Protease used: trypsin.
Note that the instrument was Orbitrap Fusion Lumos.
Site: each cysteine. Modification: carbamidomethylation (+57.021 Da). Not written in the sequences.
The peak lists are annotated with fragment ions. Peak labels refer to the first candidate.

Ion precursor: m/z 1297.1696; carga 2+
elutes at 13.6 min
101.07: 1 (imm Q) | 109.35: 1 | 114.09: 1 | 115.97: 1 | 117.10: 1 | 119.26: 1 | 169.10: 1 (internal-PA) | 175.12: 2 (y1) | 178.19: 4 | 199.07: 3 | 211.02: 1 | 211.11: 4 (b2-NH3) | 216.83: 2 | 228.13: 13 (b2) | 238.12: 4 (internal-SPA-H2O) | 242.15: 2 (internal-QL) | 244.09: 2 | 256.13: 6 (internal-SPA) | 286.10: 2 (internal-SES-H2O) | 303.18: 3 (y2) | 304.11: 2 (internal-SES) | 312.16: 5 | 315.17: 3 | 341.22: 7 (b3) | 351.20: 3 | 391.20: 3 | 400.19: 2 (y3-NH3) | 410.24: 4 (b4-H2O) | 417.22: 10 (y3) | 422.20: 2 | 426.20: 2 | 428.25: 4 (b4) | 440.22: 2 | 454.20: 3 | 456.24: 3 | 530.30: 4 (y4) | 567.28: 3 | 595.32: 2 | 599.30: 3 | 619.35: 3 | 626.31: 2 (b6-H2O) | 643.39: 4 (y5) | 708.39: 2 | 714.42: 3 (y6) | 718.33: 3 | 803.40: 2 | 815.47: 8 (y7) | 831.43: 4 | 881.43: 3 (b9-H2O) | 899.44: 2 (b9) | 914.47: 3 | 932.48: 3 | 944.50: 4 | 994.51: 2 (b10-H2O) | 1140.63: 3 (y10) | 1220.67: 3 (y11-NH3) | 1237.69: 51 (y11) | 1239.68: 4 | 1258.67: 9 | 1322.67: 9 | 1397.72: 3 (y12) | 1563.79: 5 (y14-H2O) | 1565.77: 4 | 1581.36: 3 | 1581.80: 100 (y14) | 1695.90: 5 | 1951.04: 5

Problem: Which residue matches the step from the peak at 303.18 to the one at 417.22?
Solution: A gap of 114.04 fits asparagine (N), residue mass 114.04.

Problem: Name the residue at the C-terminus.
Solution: R, that is, arginine.

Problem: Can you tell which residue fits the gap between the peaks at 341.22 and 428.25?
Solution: Gap of 87.03 observed, consistent with residue mass 87.03 for serine (S).

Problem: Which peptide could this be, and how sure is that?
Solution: VQLSESPASLPSCPPVETALINQR
Conf.: very strong
Alternative assignments: -

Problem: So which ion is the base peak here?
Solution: m/z 1581.80, ion y14, the last 14 residues (PSCPPVETALINQR), charge 1+.

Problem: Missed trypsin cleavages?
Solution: None were missed.